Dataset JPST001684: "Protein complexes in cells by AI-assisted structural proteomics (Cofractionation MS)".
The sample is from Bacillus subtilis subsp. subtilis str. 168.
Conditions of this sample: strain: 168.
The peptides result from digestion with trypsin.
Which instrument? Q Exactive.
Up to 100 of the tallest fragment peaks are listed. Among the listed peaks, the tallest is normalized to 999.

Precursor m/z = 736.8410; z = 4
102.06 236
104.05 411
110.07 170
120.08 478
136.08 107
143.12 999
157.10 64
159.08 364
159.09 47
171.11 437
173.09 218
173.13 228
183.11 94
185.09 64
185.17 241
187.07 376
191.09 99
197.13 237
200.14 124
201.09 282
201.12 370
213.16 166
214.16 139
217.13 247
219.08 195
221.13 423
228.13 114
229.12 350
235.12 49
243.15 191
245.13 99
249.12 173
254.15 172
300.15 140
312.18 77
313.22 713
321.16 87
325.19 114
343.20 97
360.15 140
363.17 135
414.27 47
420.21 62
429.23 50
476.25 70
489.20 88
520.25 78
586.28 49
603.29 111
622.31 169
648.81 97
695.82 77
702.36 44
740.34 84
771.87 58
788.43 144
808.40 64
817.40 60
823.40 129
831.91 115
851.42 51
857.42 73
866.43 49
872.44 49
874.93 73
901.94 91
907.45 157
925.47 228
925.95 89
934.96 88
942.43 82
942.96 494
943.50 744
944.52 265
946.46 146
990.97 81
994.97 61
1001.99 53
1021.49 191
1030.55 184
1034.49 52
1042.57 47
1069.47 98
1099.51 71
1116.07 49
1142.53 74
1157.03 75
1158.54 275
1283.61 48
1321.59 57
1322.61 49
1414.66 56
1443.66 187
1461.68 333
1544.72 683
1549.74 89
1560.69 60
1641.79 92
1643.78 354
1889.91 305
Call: GIMSPFDESMTSLNLYHNGIDFYHR (90%)
Formula: C131H190N34O40S2
Error: +1.0 ppm
Intensity explained: 28%
Taxon: Bacillus subtilis
Neutral mass: 2943.335 Da
Stretches of unproven order: G1-I2, M3-E8, S12-L15, G19-D21, F22-Y23, H24-R25
Interpreted peaks:
mz,ion
143.12,a2
120.08,Imm-F
171.11,b2
104.05,Imm-M
1643.78,y13-H2O
1158.54,y9
102.06,Imm-E
925.47,y15²⁺
1021.49,y8
110.07,Imm-H
622.31,y4
907.45,y7
360.15,internal PFD
136.08,Imm-Y
489.20,internal PFDE
990.97,y16²⁺
312.18,y2
874.93,y14²⁺
1321.59,y10
1034.49,y17²⁺
866.43,y14-NH3²⁺